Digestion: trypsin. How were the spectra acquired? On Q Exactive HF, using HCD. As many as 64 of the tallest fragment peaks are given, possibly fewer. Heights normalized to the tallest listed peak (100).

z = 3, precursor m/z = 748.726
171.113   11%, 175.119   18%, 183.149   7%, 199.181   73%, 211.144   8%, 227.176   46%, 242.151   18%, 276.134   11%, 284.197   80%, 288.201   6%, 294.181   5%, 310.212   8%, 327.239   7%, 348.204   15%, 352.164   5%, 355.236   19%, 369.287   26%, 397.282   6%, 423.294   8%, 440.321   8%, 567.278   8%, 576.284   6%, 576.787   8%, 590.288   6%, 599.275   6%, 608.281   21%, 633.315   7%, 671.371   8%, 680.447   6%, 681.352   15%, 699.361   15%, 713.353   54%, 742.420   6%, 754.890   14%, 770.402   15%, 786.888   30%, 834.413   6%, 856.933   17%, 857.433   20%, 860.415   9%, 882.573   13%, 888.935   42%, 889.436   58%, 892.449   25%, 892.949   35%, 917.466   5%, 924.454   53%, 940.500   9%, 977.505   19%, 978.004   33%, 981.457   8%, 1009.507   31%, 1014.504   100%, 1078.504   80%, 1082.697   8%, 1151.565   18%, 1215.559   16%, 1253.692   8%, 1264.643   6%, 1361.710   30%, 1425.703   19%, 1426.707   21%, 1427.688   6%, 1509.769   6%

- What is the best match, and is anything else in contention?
  LLGLAGFFPLHPM[+15.9949]MITNAER
Estimated probability: 90%
Other possibilities: LLGLAGFFPLHPMM[+15.9949]ITNAER, probability 10%

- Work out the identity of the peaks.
  y1 +R (175.12); y5 (590.29); y7 +MI (834.41); y8 +M[+15.9949] (981.46); y9 +P (1078.50); y10 +H (1215.56); y10 2+ (608.28); y12 +PL (1425.70); y12 2+ (713.35); y13 2+ +F (786.89); y14 2+ +F (860.42); y15 2+ +G (888.94); y16 2+ +A (924.45); y18 2+ +GL (1009.51); b2 +LL (227.18); b3 +G (284.20); b4 +L (397.28); y9-CH4SO (1014.50); y10-CH4SO (1151.57); y10-CH4SO 2+ (576.28); y10-H2O 2+ (599.28); y11-CH4SO (1264.64); y12-CH4SO (1361.71); y12-CH4SO 2+ (681.35); y13-CH4SO 2+ (754.89); y15-CH4SO 2+ (856.93); y16-CH4SO 2+ (892.45); y18-CH4SO 2+ (977.51); a2 (199.18); a4 (369.29); int LG (171.11); int PL-CO (183.15); int PL (211.14); int GLA (242.15); int AGF (276.13); int PLH (348.20); int GFF (352.16); int LGLA (355.24); y10-CH4SO 2+ M+1 (576.79); y15-CH4SO 2+ M+1 (857.43); y15 2+ M+1 (889.44); y16-CH4SO 2+ M+1 (892.95); y18-CH4SO 2+ M+1 (978.00); y12 M+1 (1426.71)

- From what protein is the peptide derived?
  Small ribosomal subunit protein bS16m (MRPS16, Q9Y3D3), residues 90 to 109.